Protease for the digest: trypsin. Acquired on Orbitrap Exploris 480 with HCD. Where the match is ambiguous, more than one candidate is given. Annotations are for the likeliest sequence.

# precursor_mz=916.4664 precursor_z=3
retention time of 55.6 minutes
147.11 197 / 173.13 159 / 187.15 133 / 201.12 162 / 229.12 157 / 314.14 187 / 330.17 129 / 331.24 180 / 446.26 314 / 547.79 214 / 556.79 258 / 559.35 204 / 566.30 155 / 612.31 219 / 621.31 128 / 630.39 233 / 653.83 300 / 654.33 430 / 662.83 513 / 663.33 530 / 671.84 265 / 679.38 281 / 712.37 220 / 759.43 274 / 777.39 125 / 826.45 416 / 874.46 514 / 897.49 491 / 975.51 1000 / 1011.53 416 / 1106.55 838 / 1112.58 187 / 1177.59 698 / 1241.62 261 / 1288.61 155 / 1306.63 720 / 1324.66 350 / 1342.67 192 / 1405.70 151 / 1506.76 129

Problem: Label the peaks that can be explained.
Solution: 147.11 = y1+ | 331.24 = y3+ | 446.26 = y4+ | 559.35 = y5+ | 630.39 = y6+ | 759.43 = y7+ | 874.46 = y8+ | 975.51 = y9+ | 1106.55 = y10+ | 1177.59 = y11+ | 1306.63 = y12+ | 1405.70 = y13+ | 566.30 = b5+ | 679.38 = b6+ | 826.45 = b7+ | 897.49 = b8+ | 1011.53 = b9+ | 1112.58 = b10+ | 556.79 = b10++ | 1241.62 = b11+ | 621.31 = b11++ | 1342.67 = b12+ | 671.84 = b12++ | 1288.61 = y12-H2O+ | 547.79 = b10-H2O++ | 612.31 = b11-H2O++ | 1324.66 = b12-H2O+ | 662.83 = b12-H2O++ | 712.37 = b13-H2O++ | 777.39 = b14-NH3++ | 187.15 = a2+ | 173.13 = internal TV-CO | 201.12 = internal TV | 229.12 = internal DL | 330.17 = internal ETV | 663.33 = b12-H2O++ iso1

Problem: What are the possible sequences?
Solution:
#1 TIVHDLFANTETVEAMTDEALDALK, high

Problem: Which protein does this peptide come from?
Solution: YfdX protein (C3Y92_06060, A0A4P6HNT1, Solidesulfovibrio carbinolicus), residues 113 to 137.

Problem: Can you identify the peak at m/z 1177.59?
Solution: m/z 1177.59, ion y11+, the last 11 residues (AMTDEALDALK), charge 1+.